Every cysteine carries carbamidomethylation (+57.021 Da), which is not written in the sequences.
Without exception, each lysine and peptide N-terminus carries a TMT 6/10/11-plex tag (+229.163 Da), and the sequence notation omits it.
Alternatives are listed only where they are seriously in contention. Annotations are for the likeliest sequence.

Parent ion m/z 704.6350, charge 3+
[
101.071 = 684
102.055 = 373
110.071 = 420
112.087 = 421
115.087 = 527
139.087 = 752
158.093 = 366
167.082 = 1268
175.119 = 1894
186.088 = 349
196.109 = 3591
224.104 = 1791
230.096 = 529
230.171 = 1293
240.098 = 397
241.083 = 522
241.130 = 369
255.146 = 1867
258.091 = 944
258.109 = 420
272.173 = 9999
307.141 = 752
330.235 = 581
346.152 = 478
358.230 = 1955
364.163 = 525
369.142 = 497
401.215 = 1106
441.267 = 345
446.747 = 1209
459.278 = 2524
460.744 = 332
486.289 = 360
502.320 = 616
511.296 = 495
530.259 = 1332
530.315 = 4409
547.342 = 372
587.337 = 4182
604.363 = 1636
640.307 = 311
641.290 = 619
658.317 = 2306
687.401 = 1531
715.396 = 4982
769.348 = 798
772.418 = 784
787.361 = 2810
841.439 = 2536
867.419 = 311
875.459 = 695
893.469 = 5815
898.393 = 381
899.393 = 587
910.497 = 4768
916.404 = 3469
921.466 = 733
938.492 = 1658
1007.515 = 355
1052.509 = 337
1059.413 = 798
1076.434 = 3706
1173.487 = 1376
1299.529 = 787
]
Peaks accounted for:
* 175.119 = y1 +R
* 272.173 = y2 +P
* 401.215 = y3 +E
* 530.259 = y4 +E
* 658.317 = y5 +Q
* 787.361 = y6 +E
* 916.404 = y7 +E
* 1076.434 = y8 +C
* 1173.487 = y9 +P
* 358.230 = b1 +Q
* 459.278 = b2 +T
* 530.315 = b3 +A
* 587.337 = b4 +G
* 715.396 = b5 +Q
* 772.418 = b6 +G
* 158.093 = y1-NH3
* 255.146 = y2-NH3
* 640.307 = y5-H2O
* 641.290 = y5-NH3
* 769.348 = y6-H2O
* 898.393 = y7-H2O
* 1059.413 = y8-NH3
* 1299.529 = y11-H3PO4
* 441.267 = b2-H2O
* 841.439 = b7-H3PO4
* 938.492 = b8-H3PO4
* 330.235 = a1
* 502.320 = a3
* 687.401 = a5
* 186.088 = internal-GQ
* 230.096 = internal-PC-CO
* 240.098 = internal-EQ-H2O
* 258.091 = internal-PC
* 258.109 = internal-EQ
* 101.071 = Q immonium
* 102.055 = E immonium
* 112.087 = R-NH3 immonium
* 230.171 = whole tag
Plausible peptides:
#1 QTAGQGS[Phospho]PCEEQEEPR (high)
Elemental formula: C78[13C]4H132N24[15N]O36PS
Precursor error: +0.1 ppm
Cleavages seen: 15 of 15
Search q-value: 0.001
Residues the ladder does not order: none

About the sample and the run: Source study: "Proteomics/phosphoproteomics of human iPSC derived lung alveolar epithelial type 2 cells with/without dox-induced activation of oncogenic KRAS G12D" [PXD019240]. The biological material was derived from Homo sapiens. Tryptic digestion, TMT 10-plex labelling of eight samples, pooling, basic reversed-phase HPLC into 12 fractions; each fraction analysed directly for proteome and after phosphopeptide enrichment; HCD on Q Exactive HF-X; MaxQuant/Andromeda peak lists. Conditions of this sample: strain: iPSC line with NKX2-1 GFP and SFTPC tdTomato reporters; material: iPSC-derived alveolar epithelial type 2 cells; genotype: doxycycline-inducible KRAS G12D in AAVS1; extract: phosphopeptide enrichment; tmt mix: doxycycline vs vehicle. Peptides were produced with trypsin as the protease. Which instrument? Q Exactive HF-X. These are deconvoluted peaks, so an ion of higher charge, the precursor included, can appear at its 1+ m/z.